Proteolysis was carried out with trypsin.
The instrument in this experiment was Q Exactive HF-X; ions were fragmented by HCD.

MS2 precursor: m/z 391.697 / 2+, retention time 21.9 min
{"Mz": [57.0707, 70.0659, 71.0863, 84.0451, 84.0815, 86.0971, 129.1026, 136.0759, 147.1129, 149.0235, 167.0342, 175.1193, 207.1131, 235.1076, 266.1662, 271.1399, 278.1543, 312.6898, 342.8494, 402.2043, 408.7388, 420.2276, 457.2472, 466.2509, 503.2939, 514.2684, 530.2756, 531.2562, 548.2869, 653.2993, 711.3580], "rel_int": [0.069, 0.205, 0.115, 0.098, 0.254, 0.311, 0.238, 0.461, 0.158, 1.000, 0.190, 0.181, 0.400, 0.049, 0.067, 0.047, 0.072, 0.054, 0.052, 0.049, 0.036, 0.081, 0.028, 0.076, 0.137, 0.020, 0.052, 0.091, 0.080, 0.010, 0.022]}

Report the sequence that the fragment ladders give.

Converting the precursor at m/z 391.697 (2+) to neutral mass gives 781.379 Da.

y ions read from the C-terminal end; the starting point is water plus a proton (19.018):
y1 147.1129: +128.0951 = K
y2 278.1543: +131.0414 = M
y4 420.2276: +142.0733 = perhaps A + A
y5 548.2869: +128.0593 = Q
Last y ion to whole peptide (MH+): 234.10 = a gap that may be A + Y, or F + S, or H + P (this step gives no order)

From these steps alone: [234.10 Da]Q[142.0733 Da]MK.

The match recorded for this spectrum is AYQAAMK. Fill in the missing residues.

234.10 Da is AY, whose residues add up to 234.100.
142.0733 Da is AA, whose residues add up to 142.074.
Calculated mass 781.379 Da; observed 781.379 Da.

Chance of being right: 99%
Labelled peaks:
Q-NH3 immonium 84.0451
K-NH3 immonium 84.0815
y1-H2O 129.1026
Y immonium 136.0759
y1 147.1129
a2 207.1131
b2 235.1076
QAA internal 271.1399
y2 278.1543
y4 420.2276
y5-NH3 531.2562
y5 548.2869